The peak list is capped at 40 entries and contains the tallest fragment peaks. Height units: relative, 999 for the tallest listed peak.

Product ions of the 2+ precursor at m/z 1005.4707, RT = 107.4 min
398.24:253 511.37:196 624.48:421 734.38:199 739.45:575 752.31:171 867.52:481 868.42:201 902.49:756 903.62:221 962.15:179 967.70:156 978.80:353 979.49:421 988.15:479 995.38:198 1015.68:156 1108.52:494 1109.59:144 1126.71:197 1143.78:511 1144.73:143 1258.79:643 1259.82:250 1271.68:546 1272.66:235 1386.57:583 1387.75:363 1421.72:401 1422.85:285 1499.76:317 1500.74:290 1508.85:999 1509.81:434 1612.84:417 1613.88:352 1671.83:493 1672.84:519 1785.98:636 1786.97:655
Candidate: SHNYSYDQLYDLINEK[Label:13C(6)15N(2)]
Reliability: almost certain, 99%
PTMs: a heavy SILAC label on K16; Monoisotopic mass: 2008.9258 Da; Matched intensity: 91%; Observed mass: 2008.927 Da; Residues whose order the peaks leave open: N14-K16
What each peak is: y3 398.24, y4 511.37, y5 624.48, y6 739.45, y7 902.49, y8 1015.68, y9 1143.78, y10 1258.79, y11 1421.72, y12 1508.85, y13 1671.83, y14 1785.98, y15 2+ 962.15, b6 752.31, b7 867.52, b8 995.38, b9 1108.52, b10 1271.68, b11 1386.57, b12 1499.76, b13 1612.84, y9-NH3 1126.71, b6-H2O 734.38, b7 13C 868.42, y7 13C 903.62, b9 13C 1109.59, y9 13C 1144.73, y10 13C 1259.82, b10 13C 1272.66, b11 13C 1387.75, y11 13C 1422.85, b12 13C 1500.74, y12 13C 1509.81, b13 13C 1613.88, y13 13C 1672.84, y14 13C 1786.97

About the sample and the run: The sample comes from Staphylococcus aureus subsp. aureus str. Newman. Protease: trypsin. Fragmented using CID. Expect fragment mass errors of up to 0.5 m/z.